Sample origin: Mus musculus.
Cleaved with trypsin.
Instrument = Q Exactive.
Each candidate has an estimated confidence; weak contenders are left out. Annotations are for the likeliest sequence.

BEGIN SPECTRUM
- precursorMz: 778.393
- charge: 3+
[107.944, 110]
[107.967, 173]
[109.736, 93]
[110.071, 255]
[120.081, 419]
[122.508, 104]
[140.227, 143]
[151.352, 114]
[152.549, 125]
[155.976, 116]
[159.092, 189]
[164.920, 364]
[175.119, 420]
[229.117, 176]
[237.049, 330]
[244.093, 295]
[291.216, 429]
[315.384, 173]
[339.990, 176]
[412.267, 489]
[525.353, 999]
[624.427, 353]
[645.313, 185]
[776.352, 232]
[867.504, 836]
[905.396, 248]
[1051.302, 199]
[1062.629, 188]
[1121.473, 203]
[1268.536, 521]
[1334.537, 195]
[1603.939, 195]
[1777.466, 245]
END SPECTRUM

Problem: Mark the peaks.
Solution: 110.071 H immonium, 120.081 F immonium, 175.119 y1, 244.093 internal-QD, 412.267 b3, 525.353 b4, 624.427 b5, 645.313 y5, 776.352 y6, 867.504 b7, 905.396 y7, 1121.473 y9, 1268.536 y10

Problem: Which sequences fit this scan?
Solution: [+144.1021]-GPLLVQDVVFTDEMAHFDR
Confidence in the match: confident

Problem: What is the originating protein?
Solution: Catalase (Cat, P24270), residues 48 to 66; number of other genes with the same peptide: 1.